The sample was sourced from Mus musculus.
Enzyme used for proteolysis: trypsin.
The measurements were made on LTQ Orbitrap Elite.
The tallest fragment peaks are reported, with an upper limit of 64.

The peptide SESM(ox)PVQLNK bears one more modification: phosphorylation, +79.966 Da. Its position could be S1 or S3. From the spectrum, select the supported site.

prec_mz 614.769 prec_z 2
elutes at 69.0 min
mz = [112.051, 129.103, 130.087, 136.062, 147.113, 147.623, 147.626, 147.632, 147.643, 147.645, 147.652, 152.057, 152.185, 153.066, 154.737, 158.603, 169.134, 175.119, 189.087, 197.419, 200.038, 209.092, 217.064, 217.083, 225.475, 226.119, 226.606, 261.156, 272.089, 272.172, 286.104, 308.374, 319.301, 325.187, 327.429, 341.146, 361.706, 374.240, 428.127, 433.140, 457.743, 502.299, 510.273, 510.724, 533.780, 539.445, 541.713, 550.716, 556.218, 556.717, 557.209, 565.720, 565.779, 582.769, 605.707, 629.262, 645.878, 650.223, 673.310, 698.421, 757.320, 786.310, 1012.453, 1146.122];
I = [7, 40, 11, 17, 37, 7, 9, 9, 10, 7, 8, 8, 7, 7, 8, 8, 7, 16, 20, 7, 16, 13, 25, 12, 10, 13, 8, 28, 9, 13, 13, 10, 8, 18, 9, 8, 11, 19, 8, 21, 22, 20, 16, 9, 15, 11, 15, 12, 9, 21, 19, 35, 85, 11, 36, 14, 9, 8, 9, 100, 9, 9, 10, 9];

Placement on S3 fits b2 at 217.083 and y8 at 1012.453; placement on S1 does not. Modification site S3, peptide SES(ph)M(ox)PVQLNK.

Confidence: secure, 99%
Peak annotations:
| m/z | ion |
|---|---|
| 698.421 | y6 |
| 565.779 | p-H3PO4²⁺ |
| 129.103 | y1-H2O |
| 147.113 | y1 |
| 261.156 | y2 |
| 457.743 | y8-H3PO4²⁺ |
| 433.140 | b4-H3PO4 |
| 502.299 | y4 |
| 189.087 | a2 |
| 374.240 | y3 |
| 325.187 | internal PVQ |
| 629.262 | b6-H3PO4 |
| 286.104 | b3-H3PO4 |
| 217.083 | b2 |
| 582.769 | p-CH4SO²⁺ |
| 130.087 | y1-NH3 |
| 1012.453 | y8 |
| 757.320 | b7-H3PO4 |